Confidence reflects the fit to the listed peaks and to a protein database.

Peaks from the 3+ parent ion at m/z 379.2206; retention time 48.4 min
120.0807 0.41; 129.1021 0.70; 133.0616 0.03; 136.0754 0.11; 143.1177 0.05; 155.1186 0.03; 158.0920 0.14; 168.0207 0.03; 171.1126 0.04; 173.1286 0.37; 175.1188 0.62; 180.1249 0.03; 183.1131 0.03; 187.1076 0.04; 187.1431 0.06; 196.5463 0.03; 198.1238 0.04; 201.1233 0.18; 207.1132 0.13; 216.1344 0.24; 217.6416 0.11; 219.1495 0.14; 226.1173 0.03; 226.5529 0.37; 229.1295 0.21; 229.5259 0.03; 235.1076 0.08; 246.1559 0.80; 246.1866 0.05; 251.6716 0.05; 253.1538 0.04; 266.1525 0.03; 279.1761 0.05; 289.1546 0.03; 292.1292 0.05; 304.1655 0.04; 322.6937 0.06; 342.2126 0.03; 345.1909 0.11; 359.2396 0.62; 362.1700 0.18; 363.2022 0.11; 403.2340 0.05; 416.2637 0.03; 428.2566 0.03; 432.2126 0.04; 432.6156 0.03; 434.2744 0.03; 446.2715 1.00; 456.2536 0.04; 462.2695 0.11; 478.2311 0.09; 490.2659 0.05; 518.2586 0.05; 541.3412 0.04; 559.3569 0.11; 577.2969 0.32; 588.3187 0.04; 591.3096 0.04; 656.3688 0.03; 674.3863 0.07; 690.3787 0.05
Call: SKFVDLSIAR
Conf.: 99%
Modified residues: none
Chemical formula: C51H86N14O15
Matched intensity: 68%
Source protein: Oligoendopeptidase, pepF/M3 family (Ferpe_1906, H9UEL2)
Location: 92-101
Neutral mass: 1134.640 Da
Matched peaks: 175.1188 -> y1, 246.1559 -> y2, 359.2396 -> y3, 180.1249 -> y3^2, 446.2715 -> y4, 559.3569 -> y5, 674.3863 -> y6, 216.1344 -> b2, 363.2022 -> b3, 462.2695 -> b4, 577.2969 -> b5, 289.1546 -> b5^2, 690.3787 -> b6, 158.0920 -> y1-17, 229.1295 -> y2-17, 342.2126 -> y3-17, 428.2566 -> y4-18, 541.3412 -> y5-18, 656.3688 -> y6-18, 198.1238 -> b2-18, 345.1909 -> b3-18, 434.2744 -> a4, 173.1286 -> internal LS-28, 183.1131 -> internal LS-18, 201.1233 -> internal LS, 362.1700 -> internal FVD, 490.2659 -> internal KFVD, 120.0807 -> Imm-F

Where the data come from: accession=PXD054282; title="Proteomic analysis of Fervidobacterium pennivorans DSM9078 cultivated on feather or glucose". The material is from Fervidobacterium pennivorans DSM 9078. Peptides were produced with trypsin as the protease. MS used: Orbitrap Exploris 480.